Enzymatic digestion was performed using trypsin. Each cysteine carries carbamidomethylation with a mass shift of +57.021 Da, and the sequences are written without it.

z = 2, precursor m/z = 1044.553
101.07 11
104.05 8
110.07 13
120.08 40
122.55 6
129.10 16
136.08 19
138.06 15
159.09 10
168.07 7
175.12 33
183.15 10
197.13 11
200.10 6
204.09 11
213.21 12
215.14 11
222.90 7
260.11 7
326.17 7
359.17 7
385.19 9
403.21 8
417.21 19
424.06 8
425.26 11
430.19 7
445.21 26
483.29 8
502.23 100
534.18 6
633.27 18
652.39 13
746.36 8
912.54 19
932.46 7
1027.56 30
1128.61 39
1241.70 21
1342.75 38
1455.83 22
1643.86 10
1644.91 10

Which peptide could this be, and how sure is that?
[Gln->pyro-Glu]-QSFVGMLTITDFINILHR
Chance of being right: 0.99

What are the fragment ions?
101.07 -> Imm-Q, 104.05 -> Imm-M, 110.07 -> Imm-H, 120.08 -> Imm-F, 175.12 -> y1, 197.13 -> int(LT-H2O), 215.14 -> int(LT), 417.21 -> a4, 425.26 -> y3, 445.21 -> b4, 502.23 -> b5, 633.27 -> b6, 652.39 -> y5, 746.36 -> b7, 912.54 -> y7, 1027.56 -> y8, 1128.61 -> y9, 1241.70 -> y10, 1342.75 -> y11, 1455.83 -> y12